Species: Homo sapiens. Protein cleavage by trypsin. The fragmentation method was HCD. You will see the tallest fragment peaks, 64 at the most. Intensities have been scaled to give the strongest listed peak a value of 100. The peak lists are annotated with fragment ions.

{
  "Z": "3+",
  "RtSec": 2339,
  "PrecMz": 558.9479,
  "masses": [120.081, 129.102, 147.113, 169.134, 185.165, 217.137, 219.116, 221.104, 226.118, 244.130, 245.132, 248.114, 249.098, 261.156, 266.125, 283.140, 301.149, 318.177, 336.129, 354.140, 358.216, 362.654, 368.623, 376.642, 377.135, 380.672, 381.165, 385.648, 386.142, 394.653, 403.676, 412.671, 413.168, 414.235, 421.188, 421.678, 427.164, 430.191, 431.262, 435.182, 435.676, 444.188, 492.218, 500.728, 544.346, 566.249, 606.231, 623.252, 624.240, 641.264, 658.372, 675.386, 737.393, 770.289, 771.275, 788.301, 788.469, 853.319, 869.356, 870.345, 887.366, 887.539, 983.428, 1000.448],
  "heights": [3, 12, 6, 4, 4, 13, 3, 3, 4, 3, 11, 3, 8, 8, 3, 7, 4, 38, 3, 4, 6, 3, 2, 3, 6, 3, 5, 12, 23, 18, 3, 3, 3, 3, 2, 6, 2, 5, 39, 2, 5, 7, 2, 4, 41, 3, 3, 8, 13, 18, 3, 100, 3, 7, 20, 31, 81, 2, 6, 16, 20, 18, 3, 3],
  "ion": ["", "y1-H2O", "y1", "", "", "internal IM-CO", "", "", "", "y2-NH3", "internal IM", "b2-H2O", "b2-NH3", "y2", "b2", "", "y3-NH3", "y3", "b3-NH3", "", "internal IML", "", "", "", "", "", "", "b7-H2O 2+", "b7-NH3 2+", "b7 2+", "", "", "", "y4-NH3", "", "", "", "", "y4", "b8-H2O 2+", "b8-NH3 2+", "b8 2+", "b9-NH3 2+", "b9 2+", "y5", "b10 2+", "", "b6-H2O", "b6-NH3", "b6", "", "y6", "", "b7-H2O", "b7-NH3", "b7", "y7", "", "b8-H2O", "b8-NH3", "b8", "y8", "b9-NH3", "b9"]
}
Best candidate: QHSSSNM(+15.99)VIMLIGNK
Assignment confidence: 99%
Modifications: oxidation on M7
Molecular formula: C69H119N21O23S2
Bond coverage: 10 of 14
Taxon: Homo sapiens